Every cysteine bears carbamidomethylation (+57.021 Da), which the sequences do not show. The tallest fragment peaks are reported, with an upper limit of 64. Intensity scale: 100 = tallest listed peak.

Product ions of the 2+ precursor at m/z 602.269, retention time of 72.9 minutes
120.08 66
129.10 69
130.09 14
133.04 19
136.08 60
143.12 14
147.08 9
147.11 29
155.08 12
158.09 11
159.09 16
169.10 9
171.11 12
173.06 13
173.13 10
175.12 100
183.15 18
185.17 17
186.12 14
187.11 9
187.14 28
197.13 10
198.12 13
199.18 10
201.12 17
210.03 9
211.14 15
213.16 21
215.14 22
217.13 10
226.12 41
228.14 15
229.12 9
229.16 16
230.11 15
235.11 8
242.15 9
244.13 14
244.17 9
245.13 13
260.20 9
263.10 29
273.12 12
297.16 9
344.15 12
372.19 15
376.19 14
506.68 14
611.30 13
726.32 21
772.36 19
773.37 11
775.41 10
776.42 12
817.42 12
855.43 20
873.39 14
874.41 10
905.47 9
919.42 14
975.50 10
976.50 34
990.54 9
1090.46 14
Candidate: LGCFDTFMGR
Reliability: 0.99
Calculated mass: 1202.5213 Da | Bond coverage: 6 of 9 | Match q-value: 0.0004 | Stretches of unproven order: T6-G9
Ions assigned:
ion	m/z
immonium F	120.08
immonium C(cam)	133.04
a2+	143.12
y1-NH3+	158.09
b2+	171.11
y1+	175.12
y5+	611.30
y6+	726.32
y7+	873.39
y9+	1090.46

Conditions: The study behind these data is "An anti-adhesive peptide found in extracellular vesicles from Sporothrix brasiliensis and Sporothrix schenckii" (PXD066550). The sample was taken from Sporothrix sp. Protein digestion was performed with trypsin. Instrument and fragmentation method: Orbitrap Exploris 480, HCD.